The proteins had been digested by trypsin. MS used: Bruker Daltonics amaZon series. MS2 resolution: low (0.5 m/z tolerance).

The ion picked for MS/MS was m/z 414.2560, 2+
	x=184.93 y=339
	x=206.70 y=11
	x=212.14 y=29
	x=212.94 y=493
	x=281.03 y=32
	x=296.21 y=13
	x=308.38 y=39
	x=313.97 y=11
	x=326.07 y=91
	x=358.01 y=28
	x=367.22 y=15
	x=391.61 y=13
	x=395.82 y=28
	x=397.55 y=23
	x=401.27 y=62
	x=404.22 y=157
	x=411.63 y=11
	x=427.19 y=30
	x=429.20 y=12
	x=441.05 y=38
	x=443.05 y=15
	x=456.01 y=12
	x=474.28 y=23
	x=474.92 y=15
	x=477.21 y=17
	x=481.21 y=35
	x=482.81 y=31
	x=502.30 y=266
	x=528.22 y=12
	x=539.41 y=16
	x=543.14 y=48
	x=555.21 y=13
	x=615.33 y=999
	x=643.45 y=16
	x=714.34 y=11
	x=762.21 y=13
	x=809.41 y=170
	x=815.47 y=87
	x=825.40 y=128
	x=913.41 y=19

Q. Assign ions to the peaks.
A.
a2	184.93
b2	212.94
b3	326.07
y3	401.27
b4	427.19
y4	502.30
y5	615.33

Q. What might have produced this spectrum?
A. IVITEPR
Posterior probability: 0.85

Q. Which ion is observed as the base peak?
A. Ion: y5. m/z: 615.33. Corresponds to the last 5 residues (ITEPR), charge 1+.

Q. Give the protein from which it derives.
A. AMP-binding enzyme (dnm_063620, A0A975BRD5), residues 155 to 161.

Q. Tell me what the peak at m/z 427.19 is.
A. m/z 427.19 is identified as b4, representing the first 4 residues (IVIT), charge 1+.